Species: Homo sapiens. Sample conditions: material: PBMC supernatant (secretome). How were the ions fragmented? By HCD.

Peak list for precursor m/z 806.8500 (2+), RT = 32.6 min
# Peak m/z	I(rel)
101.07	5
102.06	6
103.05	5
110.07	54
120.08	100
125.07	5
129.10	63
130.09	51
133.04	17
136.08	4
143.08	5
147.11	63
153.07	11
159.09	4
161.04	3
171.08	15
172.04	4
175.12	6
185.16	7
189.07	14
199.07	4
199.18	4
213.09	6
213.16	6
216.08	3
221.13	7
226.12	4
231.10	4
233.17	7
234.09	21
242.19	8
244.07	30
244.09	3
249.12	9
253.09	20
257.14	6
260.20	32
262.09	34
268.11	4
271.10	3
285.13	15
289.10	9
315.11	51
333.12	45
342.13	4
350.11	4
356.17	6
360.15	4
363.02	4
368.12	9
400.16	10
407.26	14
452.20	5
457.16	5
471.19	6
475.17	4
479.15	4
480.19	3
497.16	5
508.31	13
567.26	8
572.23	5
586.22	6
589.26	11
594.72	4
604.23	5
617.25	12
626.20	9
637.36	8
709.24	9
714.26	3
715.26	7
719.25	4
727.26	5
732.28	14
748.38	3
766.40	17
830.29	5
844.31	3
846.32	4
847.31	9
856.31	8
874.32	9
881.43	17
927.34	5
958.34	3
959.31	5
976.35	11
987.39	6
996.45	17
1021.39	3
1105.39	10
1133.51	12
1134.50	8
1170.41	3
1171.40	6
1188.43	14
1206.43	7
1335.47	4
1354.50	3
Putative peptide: C[Carbamidomethyl]TAFHDN[Deamidated]EETFLK (99%)
Modified residues: carbamidomethylation on C1 and deamidation on N7
Calculated mass: 1611.6875 Da
Error: -1.3 ppm
Share of listed intensity explained: 75%
Bond coverage: 11 of 12
Protein match: Albumin (ALB, P02768)
Position in protein: 148-160
Species: Homo sapiens
Observed mass: 1611.685 Da
Stretches of unproven order: C1-T2
Annotated peaks: 102.06 is imm E | 110.07 is imm H | 120.08 is imm F | 129.10 is y1-18 | 130.09 is y1-17 | 133.04 is a1 | 147.11 is y1 | 213.09 is internal ET-18 | 221.13 is internal TF-28 | 231.10 is internal ET | 234.09 is a2 | 242.19 is y2-18 | 244.07 is b2-18 | 249.12 is internal TF | 253.09 is internal HD | 257.14 is internal FH-28 | 260.20 is y2 | 262.09 is b2 | 285.13 is internal FH | 315.11 is b3-18 | 333.12 is b3 | 356.17 is internal AFH | 368.12 is internal HDN[Deamidated] | 400.16 is internal FHD | 407.26 is y3 | 452.20 is a4 | 471.19 is internal AFHD | 480.19 is b4 | 497.16 is internal HDN[Deamidated]E | 508.31 is y4 | 567.26 is y9^2 | 589.26 is a5 | 594.72 is b10-18^2 | 617.25 is b5 | 637.36 is y5 | 714.26 is b6-18 | 732.28 is b6 | 748.38 is y6-18 | 766.40 is y6 | 847.31 is b7 | 881.43 is y7 | 958.34 is b8-18 | 976.35 is b8 | 996.45 is y8 | 1105.39 is b9 | 1133.51 is y9 | 1188.43 is b10-18 | 1206.43 is b10